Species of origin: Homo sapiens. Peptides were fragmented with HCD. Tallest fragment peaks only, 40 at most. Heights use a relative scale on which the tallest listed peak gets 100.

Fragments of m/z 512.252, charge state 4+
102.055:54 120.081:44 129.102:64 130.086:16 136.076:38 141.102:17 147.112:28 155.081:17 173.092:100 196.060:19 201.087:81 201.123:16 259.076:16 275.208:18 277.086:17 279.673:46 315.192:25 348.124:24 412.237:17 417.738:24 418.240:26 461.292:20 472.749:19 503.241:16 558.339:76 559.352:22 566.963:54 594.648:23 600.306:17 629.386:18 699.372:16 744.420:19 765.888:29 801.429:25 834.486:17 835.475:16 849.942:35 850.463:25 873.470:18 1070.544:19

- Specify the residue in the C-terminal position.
  It is lysine (K).

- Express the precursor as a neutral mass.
  2044.979 Da; that is (m/z − 1.00728) times 4.

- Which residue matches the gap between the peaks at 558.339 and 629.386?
  Observed difference: 71.047. Matching residue: alanine (A). Residue mass: 71.037.

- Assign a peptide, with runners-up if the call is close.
  AEM[+15.9949]PATEKDLAEDAPWKK (99%)

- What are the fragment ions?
  102.055 imm(E), 129.102 y1-H2O, 130.086 y1-NH3, 147.112 y1, 173.092 a2, 201.087 b2, 259.076 EM[+15.9949]-H2O internal, 275.208 y2, 277.086 EM[+15.9949] internal, 279.673 y4^2, 315.192 y5^2, 348.124 b3, 412.237 PWK internal, 461.292 y3, 472.749 y8^2, 558.339 y4, 566.963 y15^3, 629.386 y5, 765.888 y13^2, 849.942 y15^2

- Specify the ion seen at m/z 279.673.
  What appears at m/z 279.673 is y4^2, namely the last 4 residues (PWKK), charge 2+.

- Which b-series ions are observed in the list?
  b2 and b3.

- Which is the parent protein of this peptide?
  Filamin-A (FLNA, P21333), residues 26 to 43.